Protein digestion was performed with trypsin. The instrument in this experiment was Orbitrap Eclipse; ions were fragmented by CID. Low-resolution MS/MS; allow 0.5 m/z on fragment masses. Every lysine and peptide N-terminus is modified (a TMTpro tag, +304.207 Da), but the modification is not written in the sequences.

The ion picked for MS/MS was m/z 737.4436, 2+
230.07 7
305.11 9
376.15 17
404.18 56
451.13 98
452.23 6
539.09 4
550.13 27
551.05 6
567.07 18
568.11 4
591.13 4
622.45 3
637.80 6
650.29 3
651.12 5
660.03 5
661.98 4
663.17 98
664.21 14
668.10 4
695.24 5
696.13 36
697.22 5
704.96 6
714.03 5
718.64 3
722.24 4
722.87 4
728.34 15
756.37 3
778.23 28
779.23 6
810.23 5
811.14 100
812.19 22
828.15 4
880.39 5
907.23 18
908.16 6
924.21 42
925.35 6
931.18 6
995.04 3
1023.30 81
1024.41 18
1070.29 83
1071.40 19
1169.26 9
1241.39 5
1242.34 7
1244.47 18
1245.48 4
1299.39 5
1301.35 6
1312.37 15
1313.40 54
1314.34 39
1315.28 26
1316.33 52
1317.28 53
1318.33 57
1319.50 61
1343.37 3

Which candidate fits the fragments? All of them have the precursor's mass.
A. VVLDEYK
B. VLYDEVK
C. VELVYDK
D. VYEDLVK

D: VYEDLVK. For the b and y ions, the match counts are 4 for A, 6 for B, 6 for C and 12 for D.

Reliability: 0.99
Labelled peaks:
* 451.13 = y1
* 550.13 = y2
* 663.17 = y3
* 778.23 = y4
* 907.23 = y5
* 1070.29 = y6
* 404.18 = b1
* 567.07 = b2
* 696.13 = b3
* 811.14 = b4
* 924.21 = b5
* 1023.30 = b6
* 376.15 = a1
* 539.09 = a2
* 668.10 = a3
* 728.34 = prec-H2O 2+
* 452.23 = y1 13C
* 551.05 = y2 13C
* 568.11 = b2 13C
* 664.21 = y3 13C
* 697.22 = b3 13C
* 779.23 = y4 13C
* 812.19 = b4 13C
* 908.16 = y5 13C
* 925.35 = b5 13C
* 1024.41 = b6 13C
* 1071.40 = y6 13C